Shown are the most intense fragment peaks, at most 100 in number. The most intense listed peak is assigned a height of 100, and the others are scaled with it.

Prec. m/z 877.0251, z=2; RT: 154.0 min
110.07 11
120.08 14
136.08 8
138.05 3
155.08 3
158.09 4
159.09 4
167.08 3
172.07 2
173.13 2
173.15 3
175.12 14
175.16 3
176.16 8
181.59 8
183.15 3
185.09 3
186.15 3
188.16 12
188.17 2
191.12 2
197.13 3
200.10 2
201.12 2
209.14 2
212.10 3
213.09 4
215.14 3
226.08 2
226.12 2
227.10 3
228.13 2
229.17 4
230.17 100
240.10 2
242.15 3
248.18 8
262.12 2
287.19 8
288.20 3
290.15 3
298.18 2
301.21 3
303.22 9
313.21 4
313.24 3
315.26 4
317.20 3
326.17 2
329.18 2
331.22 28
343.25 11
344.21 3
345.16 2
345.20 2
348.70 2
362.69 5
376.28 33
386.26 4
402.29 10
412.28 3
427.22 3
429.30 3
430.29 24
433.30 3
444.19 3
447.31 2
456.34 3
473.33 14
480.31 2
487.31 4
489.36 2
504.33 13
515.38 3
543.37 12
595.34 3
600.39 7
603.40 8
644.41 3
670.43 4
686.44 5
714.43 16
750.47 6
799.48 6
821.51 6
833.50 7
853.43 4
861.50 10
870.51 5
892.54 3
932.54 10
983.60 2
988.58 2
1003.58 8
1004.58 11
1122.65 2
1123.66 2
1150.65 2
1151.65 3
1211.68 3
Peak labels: 120.08 [F immonium] | 230.17 [cleaved tag] | 290.15 [FAA internal] | 303.22 [a1+] | 331.22 [b1+] | 376.28 [y1+] | 402.29 [a2+] | 412.28 [b2-H2O+] | 430.29 [b2+] | 487.31 [y2-NH3+] | 504.33 [y2+] | 515.38 [a3+] | 543.37 [b3+] | 600.39 [b4+] | 603.40 [y3+] | 686.44 [a5+] | 714.43 [b5+] | 750.47 [y4+] | 821.51 [y5+] | 833.50 [a6+] | 861.50 [b6+] | 892.54 [y6+] | 932.54 [b7+] | 1003.58 [b8+] | 1122.65 [a9+] | 1123.66 [a9+ iso1] | 1150.65 [b9+]
Call: [TMT6plex]-TVLGNFAAFVQK[TMT6plex], probability 99%
Formula: C77[13C]8H135N17[15N]2O20
Calculated monoisotopic mass: 1752.0340 Da
Mass error: +0.9 ppm
Order not shown by the fragments: none

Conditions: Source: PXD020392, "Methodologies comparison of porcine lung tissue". The sample under study is from Sus scrofa domesticus. The proteins were cleaved with trypsin. The spectra come from Orbitrap Fusion Lumos, and fragmentation was by HCD.